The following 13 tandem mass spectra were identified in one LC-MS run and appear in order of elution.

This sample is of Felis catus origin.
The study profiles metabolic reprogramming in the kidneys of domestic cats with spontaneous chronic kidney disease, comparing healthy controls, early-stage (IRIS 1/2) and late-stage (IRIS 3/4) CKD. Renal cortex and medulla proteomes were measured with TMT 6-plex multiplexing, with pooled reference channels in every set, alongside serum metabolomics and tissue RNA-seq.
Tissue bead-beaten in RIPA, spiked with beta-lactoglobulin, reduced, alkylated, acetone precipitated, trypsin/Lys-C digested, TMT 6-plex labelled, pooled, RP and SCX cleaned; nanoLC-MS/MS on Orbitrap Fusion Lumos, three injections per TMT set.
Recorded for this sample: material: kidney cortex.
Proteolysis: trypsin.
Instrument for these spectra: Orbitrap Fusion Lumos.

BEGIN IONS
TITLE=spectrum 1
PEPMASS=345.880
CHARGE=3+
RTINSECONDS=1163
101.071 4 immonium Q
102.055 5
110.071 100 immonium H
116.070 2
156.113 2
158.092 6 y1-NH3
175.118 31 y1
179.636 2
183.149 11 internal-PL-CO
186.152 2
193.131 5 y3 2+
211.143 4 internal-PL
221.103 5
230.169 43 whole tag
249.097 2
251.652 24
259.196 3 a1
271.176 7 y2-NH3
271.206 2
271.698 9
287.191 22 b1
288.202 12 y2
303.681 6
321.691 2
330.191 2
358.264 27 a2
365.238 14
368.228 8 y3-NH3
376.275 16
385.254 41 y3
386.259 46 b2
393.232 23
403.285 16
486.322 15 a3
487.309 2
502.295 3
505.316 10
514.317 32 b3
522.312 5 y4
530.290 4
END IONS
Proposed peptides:
- [TMT6plex]-GVQHPLR: 99%
Chemical formula: C43[13C]4H79N14[15N]O11
Explained intensity: 73%
Backbone bonds with an ion: 6 of 6
From protein: Vacuolar protein sorting-associated protein 35 (VPS35, A0ABI7W6R7)
Position in protein: 154-160
Order taken from the database: none

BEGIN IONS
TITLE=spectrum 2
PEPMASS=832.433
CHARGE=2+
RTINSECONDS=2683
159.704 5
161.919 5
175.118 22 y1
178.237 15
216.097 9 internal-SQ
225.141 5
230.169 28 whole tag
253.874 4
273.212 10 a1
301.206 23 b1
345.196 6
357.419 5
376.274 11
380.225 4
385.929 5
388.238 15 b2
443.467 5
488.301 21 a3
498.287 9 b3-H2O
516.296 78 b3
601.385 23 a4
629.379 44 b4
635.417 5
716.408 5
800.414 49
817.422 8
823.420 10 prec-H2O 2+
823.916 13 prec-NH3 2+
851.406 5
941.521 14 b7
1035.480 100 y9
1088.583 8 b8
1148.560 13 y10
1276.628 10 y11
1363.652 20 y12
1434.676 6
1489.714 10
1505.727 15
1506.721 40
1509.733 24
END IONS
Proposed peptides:
- [TMT6plex]-ASQIPSQFSQGER: 99%
Chemical formula: C68[13C]4H115N20[15N]O24
Explained intensity: 67%
Backbone bonds with an ion: 7 of 12
From protein: Peptidase M20 dimerisation domain-containing protein (PM20D1, A0ABI7XTH0)
Position in protein: 36-48
Order taken from the database: P5-Q7, S9-E12

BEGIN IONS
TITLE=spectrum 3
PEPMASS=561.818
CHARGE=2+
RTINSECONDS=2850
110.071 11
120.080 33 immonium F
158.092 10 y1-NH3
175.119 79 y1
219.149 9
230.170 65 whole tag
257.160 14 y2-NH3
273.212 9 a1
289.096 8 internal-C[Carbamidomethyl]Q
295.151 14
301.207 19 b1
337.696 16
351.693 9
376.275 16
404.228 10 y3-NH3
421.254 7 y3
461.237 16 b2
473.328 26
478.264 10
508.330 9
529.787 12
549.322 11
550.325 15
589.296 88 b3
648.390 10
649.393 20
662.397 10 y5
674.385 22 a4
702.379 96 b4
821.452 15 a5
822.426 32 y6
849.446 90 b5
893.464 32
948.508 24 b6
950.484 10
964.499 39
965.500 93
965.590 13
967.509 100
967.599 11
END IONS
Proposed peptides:
- [TMT6plex]-AC[Carbamidomethyl]QIFVR: 99%
Chemical formula: C47[13C]4H84N13[15N]O12S
Explained intensity: 57%
Backbone bonds with an ion: 6 of 6
From protein: RRM domain-containing protein (HNRNPM, A0ABI7ZIK1)
Position in protein: 703-709
Order taken from the database: none

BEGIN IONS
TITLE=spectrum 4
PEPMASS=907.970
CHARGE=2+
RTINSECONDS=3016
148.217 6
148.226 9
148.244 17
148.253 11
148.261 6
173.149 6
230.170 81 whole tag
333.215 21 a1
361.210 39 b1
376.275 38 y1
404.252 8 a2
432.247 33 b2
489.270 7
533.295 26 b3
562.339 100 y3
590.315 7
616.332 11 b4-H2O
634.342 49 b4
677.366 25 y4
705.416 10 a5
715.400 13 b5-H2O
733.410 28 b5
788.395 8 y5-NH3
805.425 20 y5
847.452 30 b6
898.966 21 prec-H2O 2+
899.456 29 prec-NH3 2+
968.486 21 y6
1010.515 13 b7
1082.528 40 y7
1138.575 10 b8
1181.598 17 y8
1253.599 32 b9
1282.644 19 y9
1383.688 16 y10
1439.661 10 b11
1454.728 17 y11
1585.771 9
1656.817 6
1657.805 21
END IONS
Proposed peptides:
- [TMT6plex]-MATTVNYQDGEK[TMT6plex]: 99%
Chemical formula: C72[13C]8H129N17[15N]2O26S
Explained intensity: 88%
Backbone bonds with an ion: 10 of 11
From protein: Sushi domain-containing protein (CFH, A0ABI7ZF47)
Position in protein: 822-833
Order taken from the database: G10-E11

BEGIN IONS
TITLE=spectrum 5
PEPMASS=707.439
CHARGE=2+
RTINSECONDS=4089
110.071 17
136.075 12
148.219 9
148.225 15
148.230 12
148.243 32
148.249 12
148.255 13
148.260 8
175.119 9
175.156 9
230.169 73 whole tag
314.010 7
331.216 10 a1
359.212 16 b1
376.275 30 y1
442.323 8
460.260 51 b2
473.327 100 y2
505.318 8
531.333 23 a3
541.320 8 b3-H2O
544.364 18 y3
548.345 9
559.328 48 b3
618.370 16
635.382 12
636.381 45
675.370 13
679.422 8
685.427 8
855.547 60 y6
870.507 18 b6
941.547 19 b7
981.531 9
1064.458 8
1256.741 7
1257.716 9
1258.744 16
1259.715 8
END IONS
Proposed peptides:
- [TMT6plex]-ETVPTLAPK[TMT6plex]: 99%
Chemical formula: C59[13C]8H114N12[15N]2O18
Explained intensity: 58%
Backbone bonds with an ion: 6 of 8
From protein: PEST proteolytic signal-containing nuclear protein (PCNP, A0ABI7X0G9)
Position in protein: 118-126
Order taken from the database: P4-L6

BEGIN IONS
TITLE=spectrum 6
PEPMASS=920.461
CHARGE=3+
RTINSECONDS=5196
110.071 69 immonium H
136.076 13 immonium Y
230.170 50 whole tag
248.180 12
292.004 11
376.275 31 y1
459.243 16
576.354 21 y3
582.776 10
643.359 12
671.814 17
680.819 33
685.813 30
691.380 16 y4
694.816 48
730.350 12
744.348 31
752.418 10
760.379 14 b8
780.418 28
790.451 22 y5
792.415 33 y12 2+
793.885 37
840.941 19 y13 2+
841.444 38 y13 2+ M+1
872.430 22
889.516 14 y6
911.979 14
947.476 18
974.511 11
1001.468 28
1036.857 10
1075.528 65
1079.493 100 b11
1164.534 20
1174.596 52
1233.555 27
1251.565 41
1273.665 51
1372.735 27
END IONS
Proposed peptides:
- [TMT6plex]-GGSTGGGGGFDPPPAYHEVVDAEK[TMT6plex]: 90%
Chemical formula: C116[13C]8H185N29[15N]2O40
Explained intensity: 39%
Backbone bonds with an ion: 8 of 23
From protein: ubiquitinyl hydrolase 1 (USP24, A0ABI7ZRG4)
Position in protein: 85-108
Order taken from the database: G1-G8, G9-D11, P13-E18, A22-E23

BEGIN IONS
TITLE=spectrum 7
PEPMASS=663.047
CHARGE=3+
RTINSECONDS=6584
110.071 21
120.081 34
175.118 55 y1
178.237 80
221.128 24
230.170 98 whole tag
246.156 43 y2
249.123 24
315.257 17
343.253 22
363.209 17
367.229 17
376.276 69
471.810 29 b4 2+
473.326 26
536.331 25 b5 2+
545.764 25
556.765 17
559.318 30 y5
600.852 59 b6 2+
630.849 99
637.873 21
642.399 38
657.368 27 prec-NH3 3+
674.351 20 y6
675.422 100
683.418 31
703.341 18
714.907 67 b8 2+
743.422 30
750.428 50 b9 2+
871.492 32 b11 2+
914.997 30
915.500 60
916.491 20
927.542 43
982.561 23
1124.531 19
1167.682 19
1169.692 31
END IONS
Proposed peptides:
- [TMT6plex]-K[TMT6plex]NLQEEIDALEAR: 99%
Chemical formula: C80[13C]8H149N21[15N]2O28
Explained intensity: 35%
Backbone bonds with an ion: 8 of 12
From protein: Prefoldin subunit 4 (PFDN4, A0ABI7WDZ5)
Position in protein: 118-130
Order taken from the database: K1-Q4, L10-E11

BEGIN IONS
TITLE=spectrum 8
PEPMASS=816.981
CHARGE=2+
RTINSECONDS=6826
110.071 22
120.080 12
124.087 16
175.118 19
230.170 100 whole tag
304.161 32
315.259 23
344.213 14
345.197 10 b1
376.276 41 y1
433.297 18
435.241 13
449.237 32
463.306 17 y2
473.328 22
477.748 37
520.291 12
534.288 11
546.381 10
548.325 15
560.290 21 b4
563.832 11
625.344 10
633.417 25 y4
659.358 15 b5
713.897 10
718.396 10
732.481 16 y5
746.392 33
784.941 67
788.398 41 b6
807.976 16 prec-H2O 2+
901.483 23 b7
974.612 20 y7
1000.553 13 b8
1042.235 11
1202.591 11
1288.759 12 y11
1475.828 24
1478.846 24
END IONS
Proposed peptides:
- [TMT6plex]-DGSAVEIVGLSK[TMT6plex]: 99%
Chemical formula: C66[13C]8H127N15[15N]2O23
Explained intensity: 42%
Backbone bonds with an ion: 8 of 11
From protein: Glycogen debranching enzyme (AGL, A0ABI7YP35)
Position in protein: 1281-1292
Order taken from the database: G2-A4, G9-L10

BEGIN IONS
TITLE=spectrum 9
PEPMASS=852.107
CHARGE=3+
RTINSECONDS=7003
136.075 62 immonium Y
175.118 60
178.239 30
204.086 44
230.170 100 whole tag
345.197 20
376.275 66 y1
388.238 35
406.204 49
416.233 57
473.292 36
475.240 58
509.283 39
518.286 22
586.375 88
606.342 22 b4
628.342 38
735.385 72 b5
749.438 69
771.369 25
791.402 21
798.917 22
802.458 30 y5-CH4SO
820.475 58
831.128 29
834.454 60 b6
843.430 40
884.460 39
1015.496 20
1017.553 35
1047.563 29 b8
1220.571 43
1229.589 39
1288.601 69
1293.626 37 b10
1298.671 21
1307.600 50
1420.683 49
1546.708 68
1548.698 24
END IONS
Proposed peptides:
- [TMT6plex]-GGYVEVVNMDPAVQSQM[Oxidation]QK[TMT6plex]: 90%
Chemical formula: C104[13C]8H182N26[15N]2O35S2
Explained intensity: 27%
Backbone bonds with an ion: 6 of 18
From protein: alanine transaminase (GPT, A0ABI7VSH9)
Position in protein: 324-342
Order taken from the database: G1-V4, V7-N8, M9-D10, P11-Q18

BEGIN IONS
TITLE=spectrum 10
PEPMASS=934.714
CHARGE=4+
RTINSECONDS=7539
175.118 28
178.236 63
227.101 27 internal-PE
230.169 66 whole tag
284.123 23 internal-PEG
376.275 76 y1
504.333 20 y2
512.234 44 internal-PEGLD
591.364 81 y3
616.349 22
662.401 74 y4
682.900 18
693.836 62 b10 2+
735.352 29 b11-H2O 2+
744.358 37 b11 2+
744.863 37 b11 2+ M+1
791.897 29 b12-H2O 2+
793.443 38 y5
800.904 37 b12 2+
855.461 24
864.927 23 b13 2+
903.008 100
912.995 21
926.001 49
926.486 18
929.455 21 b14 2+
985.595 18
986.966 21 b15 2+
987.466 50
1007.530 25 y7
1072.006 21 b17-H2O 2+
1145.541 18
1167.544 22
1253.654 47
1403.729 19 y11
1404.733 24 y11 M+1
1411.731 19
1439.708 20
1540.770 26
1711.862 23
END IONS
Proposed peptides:
- [TMT6plex]-DRPSESDELQTIQEDSTATPEGLDVMASQK[TMT6plex]: 90%
Chemical formula: C149[13C]8H257N39[15N]2O61S
Explained intensity: 59%
Backbone bonds with an ion: 13 of 29
From protein: Myelin basic protein (MBP, A0ABI7VTS4)
Position in protein: 270-299
Order taken from the database: D1-Q10, S16-T19, P20-L23, D24-V25

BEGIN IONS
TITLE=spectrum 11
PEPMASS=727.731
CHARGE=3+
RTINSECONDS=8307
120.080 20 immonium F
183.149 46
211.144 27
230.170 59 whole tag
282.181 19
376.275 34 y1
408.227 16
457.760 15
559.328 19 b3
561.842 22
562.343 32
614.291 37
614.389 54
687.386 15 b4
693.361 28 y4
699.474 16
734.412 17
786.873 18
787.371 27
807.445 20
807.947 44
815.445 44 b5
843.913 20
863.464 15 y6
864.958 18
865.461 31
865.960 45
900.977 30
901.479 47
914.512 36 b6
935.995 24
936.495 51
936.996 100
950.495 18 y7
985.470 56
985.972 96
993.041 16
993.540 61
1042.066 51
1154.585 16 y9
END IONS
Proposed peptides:
- [TMT6plex]-SIEQQVIGFSGLSDDK[TMT6plex]: 99%
Chemical formula: C90[13C]8H159N21[15N]2O32
Explained intensity: 22%
Backbone bonds with an ion: 9 of 15
From protein: BAG family molecular chaperone regulator 5 (BAG5, A0ABI7XE25)
Position in protein: 59-74
Order taken from the database: S1-E3, G8-F9, G11-L12, S13-D15

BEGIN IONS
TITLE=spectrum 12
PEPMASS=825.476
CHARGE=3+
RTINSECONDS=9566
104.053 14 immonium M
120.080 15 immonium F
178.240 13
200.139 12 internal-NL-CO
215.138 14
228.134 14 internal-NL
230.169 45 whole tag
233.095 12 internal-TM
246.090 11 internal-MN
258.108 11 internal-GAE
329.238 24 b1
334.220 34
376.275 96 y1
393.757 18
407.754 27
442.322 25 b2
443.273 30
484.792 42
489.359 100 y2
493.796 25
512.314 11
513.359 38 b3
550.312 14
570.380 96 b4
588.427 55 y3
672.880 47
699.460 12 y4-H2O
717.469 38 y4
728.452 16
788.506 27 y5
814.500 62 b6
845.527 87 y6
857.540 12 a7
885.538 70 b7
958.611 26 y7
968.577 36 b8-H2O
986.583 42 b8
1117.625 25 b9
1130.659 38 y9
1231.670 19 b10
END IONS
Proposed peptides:
- [TMT6plex]-VLAGPFATMNLGDLGAEVIK[TMT6plex]: 99%
Chemical formula: C107[13C]8H190N24[15N]2O31S
Explained intensity: 78%
Backbone bonds with an ion: 17 of 19
From protein: Succinyl-CoA:glutarate-CoA transferase (SUGCT, A0ABI7XEL0)
Position in protein: 52-71
Order taken from the database: P5-F6, G12-D13

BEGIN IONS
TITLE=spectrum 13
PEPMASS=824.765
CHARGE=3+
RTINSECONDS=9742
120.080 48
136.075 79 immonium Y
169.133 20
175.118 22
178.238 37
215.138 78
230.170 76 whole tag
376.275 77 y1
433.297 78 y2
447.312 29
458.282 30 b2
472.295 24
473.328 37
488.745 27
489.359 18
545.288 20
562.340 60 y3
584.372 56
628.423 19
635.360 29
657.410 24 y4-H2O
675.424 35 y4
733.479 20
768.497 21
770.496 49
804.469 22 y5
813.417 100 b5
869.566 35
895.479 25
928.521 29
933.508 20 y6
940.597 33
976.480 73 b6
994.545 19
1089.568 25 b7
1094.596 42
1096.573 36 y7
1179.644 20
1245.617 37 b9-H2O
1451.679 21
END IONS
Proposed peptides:
- [TMT6plex]-DLPEEYLSSIYEEIEGK[TMT6plex]: 99%
Chemical formula: C106[13C]8H176N20[15N]2O38
Explained intensity: 50%
Backbone bonds with an ion: 11 of 16
From protein: SEC7 domain-containing protein (ARFGEF2, A0ABI7ZQU6)
Position in protein: 811-827
Order taken from the database: D1-L2, P3-E5, S8-I10